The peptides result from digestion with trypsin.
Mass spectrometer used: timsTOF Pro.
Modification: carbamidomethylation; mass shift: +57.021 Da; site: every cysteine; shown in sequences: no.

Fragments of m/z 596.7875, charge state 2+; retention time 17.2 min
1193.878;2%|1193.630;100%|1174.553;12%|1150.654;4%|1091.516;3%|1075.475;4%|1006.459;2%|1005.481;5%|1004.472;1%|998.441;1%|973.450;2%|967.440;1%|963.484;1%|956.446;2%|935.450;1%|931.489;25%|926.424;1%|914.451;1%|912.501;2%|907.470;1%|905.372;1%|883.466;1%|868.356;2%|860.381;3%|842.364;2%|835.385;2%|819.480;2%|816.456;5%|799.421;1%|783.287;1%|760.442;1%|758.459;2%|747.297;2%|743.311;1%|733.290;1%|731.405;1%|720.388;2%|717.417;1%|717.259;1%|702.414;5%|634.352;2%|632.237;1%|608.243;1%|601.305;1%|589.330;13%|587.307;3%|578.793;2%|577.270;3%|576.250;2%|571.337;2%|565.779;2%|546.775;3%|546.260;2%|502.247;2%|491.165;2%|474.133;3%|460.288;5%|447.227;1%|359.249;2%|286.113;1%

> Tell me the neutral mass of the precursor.
(m/z − 1.00728) × 2 = 1191.560 Da.

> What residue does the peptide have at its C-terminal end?
Arginine, written R.

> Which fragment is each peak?
* 460.288 = y4
* 589.330 = y5 +E
* 702.414 = y6 +I
* 816.456 = y7 +N
* 931.489 = y8 +D
* 1091.516 = y9 +C
* 546.260 = y9++
* 733.290 = b6
* 905.372 = b8 +TA
* 799.421 = y7-NH3
* 914.451 = y8-NH3
* 474.133 = b4-NH3

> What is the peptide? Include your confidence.
TCDNIETALR (high, 99%)

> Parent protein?
Tenascin (AM587_10014420, A0A0W8DVT6), residues 459 to 468; number of other genes with the same peptide: 3.

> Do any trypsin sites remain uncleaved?
Zero.